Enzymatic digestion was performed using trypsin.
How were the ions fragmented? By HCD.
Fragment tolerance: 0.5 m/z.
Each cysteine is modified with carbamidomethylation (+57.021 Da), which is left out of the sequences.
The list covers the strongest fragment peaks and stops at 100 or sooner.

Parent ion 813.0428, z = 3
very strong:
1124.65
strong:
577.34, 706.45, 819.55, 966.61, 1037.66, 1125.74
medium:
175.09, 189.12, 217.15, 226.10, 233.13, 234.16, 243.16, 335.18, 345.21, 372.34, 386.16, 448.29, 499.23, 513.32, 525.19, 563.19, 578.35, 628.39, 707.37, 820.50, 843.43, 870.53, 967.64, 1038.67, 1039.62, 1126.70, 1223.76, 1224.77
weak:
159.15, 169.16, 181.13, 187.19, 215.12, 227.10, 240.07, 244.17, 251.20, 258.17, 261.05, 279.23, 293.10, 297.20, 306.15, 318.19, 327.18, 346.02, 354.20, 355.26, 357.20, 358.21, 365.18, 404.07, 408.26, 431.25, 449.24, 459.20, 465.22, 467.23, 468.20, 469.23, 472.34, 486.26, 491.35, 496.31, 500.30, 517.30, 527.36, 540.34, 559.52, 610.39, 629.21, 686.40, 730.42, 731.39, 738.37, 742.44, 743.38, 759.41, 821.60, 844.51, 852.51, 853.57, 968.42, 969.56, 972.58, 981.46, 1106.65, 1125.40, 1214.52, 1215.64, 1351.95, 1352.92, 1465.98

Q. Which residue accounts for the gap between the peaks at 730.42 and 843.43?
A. The peaks are 113.01 apart, matching leucine or isoleucine (L/I) with residue mass 113.08.

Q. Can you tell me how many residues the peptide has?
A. 21 residues in total.

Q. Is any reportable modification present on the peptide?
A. No, there is none to report.

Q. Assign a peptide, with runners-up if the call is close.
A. {"SEQPAGCLENQVSAFLEEICR": "99%"}

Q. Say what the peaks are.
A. y1 (175.09) | a2 (189.12) | b2 (217.15) | y2-NH3 (318.19) | b3-H2O (327.18) | y2 (335.18) | b3 (345.21) | y3-NH3 (431.25) | y3 (448.29) | y3 isotope (449.24) | b5-NH3 (496.31) | b5 (513.32) | y4 (577.34) | y4 isotope (578.35) | y5 (706.45) | y5 isotope (707.37) | b7 (730.42) | b7 isotope (731.39) | y6 (819.55) | y6 isotope (820.50) | b8 (843.43) | b8 isotope (844.51) | y7 (966.61) | y7 isotope (967.64) | b9 (972.58) | y8 (1037.66) | y8 isotope (1038.67) | y9-H2O (1106.65) | y9 (1124.65) | b11 (1214.52) | b11 isotope (1215.64) | y10 (1223.76)

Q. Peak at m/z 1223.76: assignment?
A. The annotation at m/z 1223.76 is y10, which stands for the last 10 residues (VSAFLEEICR), charge 1+.

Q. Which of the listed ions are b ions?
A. b2, b3, b5, b7, b8, b9 and b11.

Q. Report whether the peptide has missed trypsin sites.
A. No.

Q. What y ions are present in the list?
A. y1, y2, y3, y4, y5, y6, y7, y8, y9 and y10.